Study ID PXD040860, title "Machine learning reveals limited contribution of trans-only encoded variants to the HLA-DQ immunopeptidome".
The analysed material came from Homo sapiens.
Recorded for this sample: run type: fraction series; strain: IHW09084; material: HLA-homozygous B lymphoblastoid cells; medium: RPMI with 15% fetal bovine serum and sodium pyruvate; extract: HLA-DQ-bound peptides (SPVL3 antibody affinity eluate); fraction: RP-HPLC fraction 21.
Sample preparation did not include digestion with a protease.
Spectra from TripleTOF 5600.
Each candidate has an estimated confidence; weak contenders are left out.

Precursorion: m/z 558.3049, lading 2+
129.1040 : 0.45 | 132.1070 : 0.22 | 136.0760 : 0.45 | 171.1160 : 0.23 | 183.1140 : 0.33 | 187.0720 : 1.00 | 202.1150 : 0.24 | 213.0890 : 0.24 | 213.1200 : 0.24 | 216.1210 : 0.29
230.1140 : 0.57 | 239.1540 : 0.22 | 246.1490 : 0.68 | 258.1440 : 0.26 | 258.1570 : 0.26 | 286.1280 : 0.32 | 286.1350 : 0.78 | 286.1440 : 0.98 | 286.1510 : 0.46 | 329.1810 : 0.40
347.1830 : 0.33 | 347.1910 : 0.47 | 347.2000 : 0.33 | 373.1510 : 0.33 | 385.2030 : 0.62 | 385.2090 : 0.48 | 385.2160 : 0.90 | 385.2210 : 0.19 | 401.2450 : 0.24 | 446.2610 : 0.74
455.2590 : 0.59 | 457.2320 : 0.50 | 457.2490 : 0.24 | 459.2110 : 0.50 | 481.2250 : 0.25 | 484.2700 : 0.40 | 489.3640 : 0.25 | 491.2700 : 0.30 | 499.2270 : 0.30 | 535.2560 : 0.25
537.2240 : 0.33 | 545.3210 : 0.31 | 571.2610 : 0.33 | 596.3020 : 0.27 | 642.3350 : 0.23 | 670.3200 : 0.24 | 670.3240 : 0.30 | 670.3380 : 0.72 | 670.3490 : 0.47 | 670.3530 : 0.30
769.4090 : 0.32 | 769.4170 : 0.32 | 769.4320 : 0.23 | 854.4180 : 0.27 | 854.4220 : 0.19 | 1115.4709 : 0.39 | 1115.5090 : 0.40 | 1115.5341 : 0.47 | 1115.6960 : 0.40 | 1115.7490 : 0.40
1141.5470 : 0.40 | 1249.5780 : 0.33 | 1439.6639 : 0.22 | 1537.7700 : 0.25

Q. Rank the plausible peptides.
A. GEVVDAVVTQV
How sure: almost certain

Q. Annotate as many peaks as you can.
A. 187.0720 (b2); 246.1490 (y2); 258.1440 (a3); 286.1440 (b3); 329.1810 (y3-H2O); 347.1910 (y3); 385.2090 (b4); 446.2610 (y4); 545.3210 (y5); 571.2610 (b6); 670.3380 (b7); 769.4090 (b8)